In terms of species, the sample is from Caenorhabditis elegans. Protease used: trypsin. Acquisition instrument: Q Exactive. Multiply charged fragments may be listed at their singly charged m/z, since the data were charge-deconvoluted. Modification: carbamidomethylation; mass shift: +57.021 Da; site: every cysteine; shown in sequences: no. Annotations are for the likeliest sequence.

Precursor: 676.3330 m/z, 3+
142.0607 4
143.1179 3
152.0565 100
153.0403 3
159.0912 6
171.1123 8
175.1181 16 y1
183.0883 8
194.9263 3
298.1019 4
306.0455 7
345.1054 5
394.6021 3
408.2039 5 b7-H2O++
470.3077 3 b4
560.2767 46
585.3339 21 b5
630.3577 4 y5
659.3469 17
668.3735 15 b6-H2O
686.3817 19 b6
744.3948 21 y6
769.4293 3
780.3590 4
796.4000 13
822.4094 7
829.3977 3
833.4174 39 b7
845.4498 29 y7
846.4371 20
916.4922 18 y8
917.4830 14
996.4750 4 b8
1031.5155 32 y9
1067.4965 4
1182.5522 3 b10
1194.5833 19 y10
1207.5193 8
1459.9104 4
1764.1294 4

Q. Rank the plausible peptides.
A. TRIVDTM[Oxidation]YN[Deamidated]ATNNELVR, probability 0.95

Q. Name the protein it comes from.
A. Small ribosomal subunit protein eS8 (rps-8, P48156), residues 76 to 92.